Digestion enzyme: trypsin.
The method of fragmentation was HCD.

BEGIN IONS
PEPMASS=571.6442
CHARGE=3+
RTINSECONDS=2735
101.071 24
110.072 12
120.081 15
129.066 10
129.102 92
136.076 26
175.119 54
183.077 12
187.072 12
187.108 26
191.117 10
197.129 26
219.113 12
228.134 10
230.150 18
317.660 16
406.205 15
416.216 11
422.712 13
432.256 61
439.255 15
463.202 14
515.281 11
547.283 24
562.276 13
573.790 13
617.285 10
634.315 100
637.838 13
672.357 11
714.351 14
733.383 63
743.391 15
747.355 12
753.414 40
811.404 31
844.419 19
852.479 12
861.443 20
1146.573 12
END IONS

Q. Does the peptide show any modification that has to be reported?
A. Yes, as follows: cyclisation to pyroglutamate on the N-terminus.

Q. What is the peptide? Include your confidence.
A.
#1 [Gln->pyro-Glu]-QILTKGEVQVSDKER (near certain)

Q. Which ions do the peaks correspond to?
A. 634.315 y5, 733.383 y6, 432.256 y3, 175.119 y1, 753.414 b7, 197.129 a2, 187.108 int(VS), 547.283 y4, 101.071 imm Q, 861.443 y7, 844.419 y7-NH3, 230.150 int(TK), 317.660 y5 2+, 439.255 b4, 637.838 y11 2+, 422.712 y7-NH3 2+, 573.790 y10 2+, 852.479 b8, 1146.573 y10, 187.072 int(GE), 416.216 int(TKGE), 228.134 int(VQ), 617.285 y5-NH3

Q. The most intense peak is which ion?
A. That's y5 at m/z 634.315, in other words the last 5 residues (SDKER), charge 1+.

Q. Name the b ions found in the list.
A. b4, b7 and b8.